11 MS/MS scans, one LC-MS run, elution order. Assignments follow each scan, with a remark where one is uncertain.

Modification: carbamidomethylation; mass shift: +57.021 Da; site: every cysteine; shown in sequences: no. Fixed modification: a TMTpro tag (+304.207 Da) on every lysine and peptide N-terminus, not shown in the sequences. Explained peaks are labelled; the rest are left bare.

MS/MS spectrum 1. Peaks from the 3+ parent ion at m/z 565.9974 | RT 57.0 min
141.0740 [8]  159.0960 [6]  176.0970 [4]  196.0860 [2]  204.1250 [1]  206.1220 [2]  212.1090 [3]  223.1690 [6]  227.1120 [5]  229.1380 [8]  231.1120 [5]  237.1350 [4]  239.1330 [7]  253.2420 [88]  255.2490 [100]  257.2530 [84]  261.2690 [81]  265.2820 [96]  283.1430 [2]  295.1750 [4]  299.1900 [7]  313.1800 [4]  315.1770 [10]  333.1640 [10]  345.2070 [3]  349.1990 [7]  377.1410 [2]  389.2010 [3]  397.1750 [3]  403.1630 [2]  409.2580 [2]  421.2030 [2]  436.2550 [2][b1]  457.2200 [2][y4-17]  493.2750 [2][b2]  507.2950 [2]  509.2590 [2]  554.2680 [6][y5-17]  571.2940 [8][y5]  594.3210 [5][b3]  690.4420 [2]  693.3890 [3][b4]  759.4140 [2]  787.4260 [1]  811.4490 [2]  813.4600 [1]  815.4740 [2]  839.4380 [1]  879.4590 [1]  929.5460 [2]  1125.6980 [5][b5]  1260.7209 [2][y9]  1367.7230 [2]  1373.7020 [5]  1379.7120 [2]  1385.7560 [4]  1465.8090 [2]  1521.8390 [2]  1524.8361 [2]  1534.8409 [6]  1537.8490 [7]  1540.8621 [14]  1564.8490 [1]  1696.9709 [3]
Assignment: MGTVKPNANR 0.65

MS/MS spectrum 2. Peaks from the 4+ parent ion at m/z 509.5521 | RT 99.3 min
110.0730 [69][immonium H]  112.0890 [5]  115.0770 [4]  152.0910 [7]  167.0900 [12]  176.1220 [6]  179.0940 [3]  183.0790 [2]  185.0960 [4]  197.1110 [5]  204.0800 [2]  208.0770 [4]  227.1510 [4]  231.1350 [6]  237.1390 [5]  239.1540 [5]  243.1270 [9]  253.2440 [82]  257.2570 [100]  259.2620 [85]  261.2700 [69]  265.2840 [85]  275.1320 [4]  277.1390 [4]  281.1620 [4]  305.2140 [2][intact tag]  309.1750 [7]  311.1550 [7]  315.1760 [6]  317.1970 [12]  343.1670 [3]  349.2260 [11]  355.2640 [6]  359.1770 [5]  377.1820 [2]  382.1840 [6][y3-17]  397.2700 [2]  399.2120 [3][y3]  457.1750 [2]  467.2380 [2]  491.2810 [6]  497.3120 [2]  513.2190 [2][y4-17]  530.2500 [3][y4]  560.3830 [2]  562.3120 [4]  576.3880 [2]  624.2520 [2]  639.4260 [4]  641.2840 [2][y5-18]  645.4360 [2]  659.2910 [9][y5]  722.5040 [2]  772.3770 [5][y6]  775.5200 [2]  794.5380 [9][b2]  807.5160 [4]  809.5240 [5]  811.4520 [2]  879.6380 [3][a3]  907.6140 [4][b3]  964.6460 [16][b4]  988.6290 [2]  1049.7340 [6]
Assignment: KGLGISVLEMSHR 0.90
Mods: only the fixed ones
Precursor error: -5.5 ppm
Backbone bonds with an ion: 7 of 12
Protein match: Phosphoserine aminotransferase (Psat1, A0A8C2QFJ2)
Organism: Cricetulus griseus

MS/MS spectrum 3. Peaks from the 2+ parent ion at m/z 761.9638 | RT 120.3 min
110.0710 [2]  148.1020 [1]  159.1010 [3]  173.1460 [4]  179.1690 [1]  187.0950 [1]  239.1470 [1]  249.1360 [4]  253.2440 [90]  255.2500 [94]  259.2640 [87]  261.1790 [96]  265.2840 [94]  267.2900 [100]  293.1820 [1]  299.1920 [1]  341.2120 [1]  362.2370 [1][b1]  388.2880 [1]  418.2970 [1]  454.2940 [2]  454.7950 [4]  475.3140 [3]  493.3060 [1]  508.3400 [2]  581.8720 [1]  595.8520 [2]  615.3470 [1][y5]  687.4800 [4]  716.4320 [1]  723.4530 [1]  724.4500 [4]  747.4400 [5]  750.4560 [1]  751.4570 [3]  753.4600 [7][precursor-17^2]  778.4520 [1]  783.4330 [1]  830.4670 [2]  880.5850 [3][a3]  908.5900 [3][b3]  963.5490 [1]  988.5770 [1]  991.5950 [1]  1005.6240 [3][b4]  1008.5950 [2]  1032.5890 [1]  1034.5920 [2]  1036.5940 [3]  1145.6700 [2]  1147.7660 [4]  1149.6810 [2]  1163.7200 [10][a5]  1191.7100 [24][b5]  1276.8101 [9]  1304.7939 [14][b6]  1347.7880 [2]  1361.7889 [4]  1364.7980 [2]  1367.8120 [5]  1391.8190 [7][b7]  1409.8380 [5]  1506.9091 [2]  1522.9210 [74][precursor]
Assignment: GNKPWISL 0.80

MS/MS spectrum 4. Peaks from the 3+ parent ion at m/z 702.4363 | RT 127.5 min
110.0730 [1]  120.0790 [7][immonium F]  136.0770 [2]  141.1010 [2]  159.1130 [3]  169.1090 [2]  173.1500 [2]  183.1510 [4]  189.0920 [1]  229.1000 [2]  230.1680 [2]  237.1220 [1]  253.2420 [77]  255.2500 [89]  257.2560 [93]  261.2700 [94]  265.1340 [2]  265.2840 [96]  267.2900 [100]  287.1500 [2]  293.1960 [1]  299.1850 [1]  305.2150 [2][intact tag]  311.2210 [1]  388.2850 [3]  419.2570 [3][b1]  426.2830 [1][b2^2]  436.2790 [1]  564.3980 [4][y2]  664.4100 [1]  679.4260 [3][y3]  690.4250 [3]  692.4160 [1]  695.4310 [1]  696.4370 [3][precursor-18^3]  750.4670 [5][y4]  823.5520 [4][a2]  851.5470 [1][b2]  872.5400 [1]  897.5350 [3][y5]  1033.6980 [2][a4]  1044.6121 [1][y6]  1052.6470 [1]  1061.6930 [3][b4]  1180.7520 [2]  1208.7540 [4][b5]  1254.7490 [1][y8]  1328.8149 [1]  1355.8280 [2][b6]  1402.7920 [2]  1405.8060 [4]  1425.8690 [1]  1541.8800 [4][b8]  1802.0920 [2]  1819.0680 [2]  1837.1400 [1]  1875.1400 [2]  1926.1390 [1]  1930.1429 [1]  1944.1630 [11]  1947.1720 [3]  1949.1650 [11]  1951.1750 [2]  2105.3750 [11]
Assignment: NKPLFFADKL 0.90
Mods: only the fixed ones
Precursor error: +0.2 ppm
Backbone bonds with an ion: 7 of 9

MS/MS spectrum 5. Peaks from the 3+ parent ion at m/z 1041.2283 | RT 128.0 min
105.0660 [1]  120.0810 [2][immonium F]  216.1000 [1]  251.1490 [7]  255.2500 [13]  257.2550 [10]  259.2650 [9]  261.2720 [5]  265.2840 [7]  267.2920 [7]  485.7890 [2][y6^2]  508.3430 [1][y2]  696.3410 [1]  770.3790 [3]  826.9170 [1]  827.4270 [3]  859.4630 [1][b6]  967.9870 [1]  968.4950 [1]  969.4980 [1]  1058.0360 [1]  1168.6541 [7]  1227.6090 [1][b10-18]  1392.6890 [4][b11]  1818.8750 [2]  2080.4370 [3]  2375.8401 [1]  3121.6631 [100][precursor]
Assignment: NAGPNTNGSQFFITTVPTPHLDGK 0.60

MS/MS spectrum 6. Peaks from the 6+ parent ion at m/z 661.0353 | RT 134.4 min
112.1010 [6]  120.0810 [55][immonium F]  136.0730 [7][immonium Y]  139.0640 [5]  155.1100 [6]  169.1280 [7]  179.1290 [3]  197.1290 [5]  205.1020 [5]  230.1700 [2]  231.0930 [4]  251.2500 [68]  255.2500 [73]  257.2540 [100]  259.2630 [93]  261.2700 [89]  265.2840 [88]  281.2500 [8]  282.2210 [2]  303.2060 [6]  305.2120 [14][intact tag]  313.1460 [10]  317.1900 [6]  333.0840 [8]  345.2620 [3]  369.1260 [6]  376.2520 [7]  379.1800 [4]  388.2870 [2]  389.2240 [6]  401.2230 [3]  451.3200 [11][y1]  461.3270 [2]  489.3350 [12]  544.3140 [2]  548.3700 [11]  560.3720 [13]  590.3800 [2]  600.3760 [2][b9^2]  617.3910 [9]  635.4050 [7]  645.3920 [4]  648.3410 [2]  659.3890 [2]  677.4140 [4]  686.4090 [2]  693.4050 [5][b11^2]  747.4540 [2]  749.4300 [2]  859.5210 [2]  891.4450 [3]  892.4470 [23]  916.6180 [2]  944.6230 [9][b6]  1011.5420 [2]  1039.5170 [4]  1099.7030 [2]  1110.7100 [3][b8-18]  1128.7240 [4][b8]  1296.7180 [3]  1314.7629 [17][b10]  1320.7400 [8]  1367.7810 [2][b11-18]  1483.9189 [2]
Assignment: RVILSAPSADAPMFVM[+15.9949]GVNHDKYANSLK via the M+1 peak 0.25; or RVILSAPSADAPM[+15.9949]FVMGVNHDKYANSLK via the M+1 peak 0.20
Localization is not certain.

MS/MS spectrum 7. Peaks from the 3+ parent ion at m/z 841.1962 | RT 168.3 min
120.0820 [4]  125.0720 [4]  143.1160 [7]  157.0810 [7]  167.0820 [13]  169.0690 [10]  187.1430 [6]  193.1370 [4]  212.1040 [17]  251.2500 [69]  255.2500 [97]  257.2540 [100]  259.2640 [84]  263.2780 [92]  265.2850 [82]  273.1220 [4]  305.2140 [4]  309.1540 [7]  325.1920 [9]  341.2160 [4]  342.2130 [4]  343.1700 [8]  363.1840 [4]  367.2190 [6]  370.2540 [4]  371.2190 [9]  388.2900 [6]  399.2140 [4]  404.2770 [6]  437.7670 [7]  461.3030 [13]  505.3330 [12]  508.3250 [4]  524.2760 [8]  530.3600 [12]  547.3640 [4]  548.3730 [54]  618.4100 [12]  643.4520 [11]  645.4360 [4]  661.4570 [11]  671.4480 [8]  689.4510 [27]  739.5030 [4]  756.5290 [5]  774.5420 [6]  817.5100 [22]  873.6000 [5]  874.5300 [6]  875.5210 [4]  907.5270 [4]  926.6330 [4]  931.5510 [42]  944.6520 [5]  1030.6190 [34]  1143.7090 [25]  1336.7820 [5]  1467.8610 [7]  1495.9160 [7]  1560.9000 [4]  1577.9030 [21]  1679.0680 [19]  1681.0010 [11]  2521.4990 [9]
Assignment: no peptide assigned

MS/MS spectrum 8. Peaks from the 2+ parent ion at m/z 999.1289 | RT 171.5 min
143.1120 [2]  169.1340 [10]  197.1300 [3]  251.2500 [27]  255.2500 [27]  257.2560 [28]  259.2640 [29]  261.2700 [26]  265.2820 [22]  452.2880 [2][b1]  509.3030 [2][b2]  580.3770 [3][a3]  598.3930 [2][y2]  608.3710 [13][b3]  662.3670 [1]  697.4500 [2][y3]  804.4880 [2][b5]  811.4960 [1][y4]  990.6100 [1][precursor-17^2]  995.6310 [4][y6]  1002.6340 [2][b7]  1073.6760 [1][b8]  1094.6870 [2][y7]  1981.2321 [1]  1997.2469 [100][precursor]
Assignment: FGVPVVVALNVFK 0.90
Mods: only the fixed ones
Precursor error: +3.1 ppm
Backbone bonds with an ion: 10 of 12
Protein match: Monofunctional C1-tetrahydrofolate synthase, mitochondrial (Mthfd1l, G3GU10)
Organism: Cricetulus griseus

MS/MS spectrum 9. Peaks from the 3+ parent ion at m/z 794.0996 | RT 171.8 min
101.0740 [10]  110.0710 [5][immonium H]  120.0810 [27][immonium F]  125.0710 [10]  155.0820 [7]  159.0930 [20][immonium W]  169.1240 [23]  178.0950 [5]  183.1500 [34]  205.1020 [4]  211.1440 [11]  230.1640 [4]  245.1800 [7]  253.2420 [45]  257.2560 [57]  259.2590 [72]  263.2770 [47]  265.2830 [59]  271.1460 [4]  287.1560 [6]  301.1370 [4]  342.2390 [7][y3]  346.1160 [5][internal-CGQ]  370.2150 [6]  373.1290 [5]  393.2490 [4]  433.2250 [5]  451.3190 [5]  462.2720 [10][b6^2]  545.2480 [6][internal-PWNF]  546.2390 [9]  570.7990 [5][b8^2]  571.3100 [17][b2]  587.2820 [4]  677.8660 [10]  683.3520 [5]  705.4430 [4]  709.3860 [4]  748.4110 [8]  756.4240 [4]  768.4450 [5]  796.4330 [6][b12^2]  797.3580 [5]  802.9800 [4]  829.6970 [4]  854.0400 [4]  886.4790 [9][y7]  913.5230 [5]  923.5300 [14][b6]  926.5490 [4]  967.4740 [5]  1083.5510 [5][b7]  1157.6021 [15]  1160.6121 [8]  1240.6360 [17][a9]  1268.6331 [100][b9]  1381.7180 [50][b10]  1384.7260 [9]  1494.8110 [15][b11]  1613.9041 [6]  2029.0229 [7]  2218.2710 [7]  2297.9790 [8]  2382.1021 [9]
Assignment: HEPVGVCGQIIPWNFPLL 0.99
Mods: only the fixed ones
Precursor error: +1.5 ppm
Backbone bonds with an ion: 9 of 17

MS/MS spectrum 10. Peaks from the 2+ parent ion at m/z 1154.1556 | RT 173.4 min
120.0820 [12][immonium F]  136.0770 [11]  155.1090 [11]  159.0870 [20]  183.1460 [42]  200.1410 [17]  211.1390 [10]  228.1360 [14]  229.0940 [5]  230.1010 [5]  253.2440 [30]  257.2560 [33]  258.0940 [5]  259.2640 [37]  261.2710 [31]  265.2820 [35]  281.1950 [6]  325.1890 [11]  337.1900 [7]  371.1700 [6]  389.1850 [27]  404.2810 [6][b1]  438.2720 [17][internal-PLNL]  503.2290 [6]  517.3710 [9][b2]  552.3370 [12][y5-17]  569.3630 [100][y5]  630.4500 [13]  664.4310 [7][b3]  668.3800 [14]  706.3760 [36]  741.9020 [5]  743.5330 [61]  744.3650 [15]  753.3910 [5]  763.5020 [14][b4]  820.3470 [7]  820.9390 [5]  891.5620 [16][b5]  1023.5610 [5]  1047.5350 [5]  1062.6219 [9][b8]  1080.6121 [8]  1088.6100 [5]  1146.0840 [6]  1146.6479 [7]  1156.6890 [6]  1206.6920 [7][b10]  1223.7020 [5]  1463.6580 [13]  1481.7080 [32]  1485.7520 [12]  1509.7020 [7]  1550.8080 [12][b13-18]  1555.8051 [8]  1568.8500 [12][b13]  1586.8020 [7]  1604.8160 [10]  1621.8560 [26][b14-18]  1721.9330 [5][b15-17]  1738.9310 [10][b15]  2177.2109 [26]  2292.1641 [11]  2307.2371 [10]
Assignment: VIFVQGGGSGQFSAVPLNLI 0.90
Mods: only the fixed ones
Precursor error: +0.3 ppm
Backbone bonds with an ion: 9 of 19

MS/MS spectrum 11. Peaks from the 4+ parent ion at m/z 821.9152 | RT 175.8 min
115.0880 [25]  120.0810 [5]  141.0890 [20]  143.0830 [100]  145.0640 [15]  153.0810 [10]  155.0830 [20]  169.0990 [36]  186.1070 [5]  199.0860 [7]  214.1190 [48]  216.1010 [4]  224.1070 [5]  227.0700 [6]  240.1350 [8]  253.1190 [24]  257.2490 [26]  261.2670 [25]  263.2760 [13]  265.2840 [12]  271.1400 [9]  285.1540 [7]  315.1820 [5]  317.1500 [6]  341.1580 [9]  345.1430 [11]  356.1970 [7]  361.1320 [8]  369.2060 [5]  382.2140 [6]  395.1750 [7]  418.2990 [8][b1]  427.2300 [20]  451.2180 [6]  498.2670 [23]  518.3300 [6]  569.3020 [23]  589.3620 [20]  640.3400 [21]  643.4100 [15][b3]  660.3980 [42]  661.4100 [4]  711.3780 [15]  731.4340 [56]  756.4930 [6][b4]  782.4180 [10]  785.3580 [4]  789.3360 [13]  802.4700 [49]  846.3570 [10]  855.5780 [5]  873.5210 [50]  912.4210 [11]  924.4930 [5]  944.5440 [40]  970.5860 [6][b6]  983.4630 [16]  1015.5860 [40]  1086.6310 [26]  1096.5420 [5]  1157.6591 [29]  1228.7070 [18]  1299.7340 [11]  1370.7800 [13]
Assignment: LPQLVDMAAQIASGMAYVERM[+15.9949]NYVHR via the M+1 peak 0.10; or LPQLVDMAAQIASGM[+15.9949]AYVERMN[+0.9840]YVHR 0.10; or LPQLVDMAAQ[+0.9840]IASGM[+15.9949]AYVERMNYVHR 0.10; or LPQLVDM[+15.9949]AAQIASGMAYVERMNYVHR via the M+1 peak 0.10

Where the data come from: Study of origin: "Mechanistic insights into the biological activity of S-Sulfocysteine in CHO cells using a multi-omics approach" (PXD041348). The specimen is from Cricetulus griseus. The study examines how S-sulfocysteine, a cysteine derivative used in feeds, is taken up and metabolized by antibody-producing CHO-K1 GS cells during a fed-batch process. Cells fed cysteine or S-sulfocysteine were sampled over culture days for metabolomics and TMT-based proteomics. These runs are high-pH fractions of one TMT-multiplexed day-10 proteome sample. Sample conditions: run type: fraction series; strain: CHO-K1 GS; material: cells; extract: tryptic peptides, high pH reversed-phase fraction; fraction: fraction 4. Cleavage enzyme: trypsin. Source instrument: timsTOF Pro.